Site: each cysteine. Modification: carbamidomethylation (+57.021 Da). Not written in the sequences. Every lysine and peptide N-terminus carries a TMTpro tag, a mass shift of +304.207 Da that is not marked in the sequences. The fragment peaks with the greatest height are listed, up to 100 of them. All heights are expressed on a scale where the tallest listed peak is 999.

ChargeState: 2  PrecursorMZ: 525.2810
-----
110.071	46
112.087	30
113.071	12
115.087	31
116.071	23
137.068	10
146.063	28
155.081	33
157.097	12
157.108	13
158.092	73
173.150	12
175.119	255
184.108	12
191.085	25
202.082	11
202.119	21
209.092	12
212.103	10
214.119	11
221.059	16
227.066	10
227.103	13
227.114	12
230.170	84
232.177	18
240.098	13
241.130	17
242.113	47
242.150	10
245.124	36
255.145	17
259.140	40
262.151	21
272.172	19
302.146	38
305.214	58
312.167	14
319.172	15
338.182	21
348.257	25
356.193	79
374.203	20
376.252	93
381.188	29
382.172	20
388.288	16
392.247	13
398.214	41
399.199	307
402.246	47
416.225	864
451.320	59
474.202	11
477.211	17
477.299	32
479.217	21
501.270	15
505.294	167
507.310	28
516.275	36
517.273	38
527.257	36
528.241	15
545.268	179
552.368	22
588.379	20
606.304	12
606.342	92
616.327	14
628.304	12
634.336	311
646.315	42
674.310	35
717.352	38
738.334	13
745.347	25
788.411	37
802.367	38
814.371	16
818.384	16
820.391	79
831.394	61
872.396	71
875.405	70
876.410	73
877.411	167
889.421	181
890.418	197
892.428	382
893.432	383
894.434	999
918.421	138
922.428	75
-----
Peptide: AEEPGSR (confident)
PTMs: only the fixed ones; Formula: C37[13C]7H73N11[15N]2O16; Mass error: +0.1 ppm; Share of listed intensity explained: 41%; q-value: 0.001; Protein match: Protein PRRC2A (Prrc2a, Q7TSC1); Species: Mus musculus; Order taken from the database: none
Labelled peaks:
ion	m/z
y4	416.225
b3	634.336
y4-NH3	399.199
y1	175.119
y5	545.268
b2	505.294
b1	376.252
a3	606.342
y1-NH3	158.092
whole tag	305.214
int PGS	242.113
y4-H2O	398.214
y3-NH3	302.146
b5	788.411
p-H2O^2	516.275
y2-NH3	245.124
y5-H2O	527.257
y6	674.310
a2	477.299
immonium R-NH3	112.087
a1	348.257
y2	262.151
y3	319.172
y5-NH3	528.241
b3-H2O	616.327
y1-H2O	157.108

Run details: The sample was prepared from Mus musculus. Recorded for this sample: material: chondrocytes; extract: total protein (unenriched); fraction: 07. Peptides were produced with trypsin as the protease. Instrument for these spectra: Orbitrap Fusion Lumos.